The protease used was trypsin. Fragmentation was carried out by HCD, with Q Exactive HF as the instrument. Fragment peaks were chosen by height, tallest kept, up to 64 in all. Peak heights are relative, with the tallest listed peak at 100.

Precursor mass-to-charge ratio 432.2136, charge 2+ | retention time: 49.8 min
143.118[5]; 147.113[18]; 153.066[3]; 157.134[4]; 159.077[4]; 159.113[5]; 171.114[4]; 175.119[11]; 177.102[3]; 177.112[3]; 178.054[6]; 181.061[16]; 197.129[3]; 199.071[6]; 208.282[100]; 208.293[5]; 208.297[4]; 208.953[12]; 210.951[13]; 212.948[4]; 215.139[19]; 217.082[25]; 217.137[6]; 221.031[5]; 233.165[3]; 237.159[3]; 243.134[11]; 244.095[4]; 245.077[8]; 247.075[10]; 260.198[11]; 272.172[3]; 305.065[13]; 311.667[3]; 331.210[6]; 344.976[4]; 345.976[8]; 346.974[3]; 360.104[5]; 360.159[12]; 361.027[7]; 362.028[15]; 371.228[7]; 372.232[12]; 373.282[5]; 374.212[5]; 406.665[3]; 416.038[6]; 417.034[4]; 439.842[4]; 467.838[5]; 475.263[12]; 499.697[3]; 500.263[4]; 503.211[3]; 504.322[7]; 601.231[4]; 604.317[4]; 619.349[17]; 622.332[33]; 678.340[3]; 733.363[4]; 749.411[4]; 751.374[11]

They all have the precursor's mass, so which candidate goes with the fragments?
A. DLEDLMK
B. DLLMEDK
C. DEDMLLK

C - DEDMLLK. Matched b and y ions stand at 1 for A, 1 for B and 7 for C.

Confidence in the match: 0.95
Ions assigned:
y1	147.11
a2	217.08
b2	245.08
y2	260.20
b3	360.10
y3	373.28
y4	504.32
y5	619.35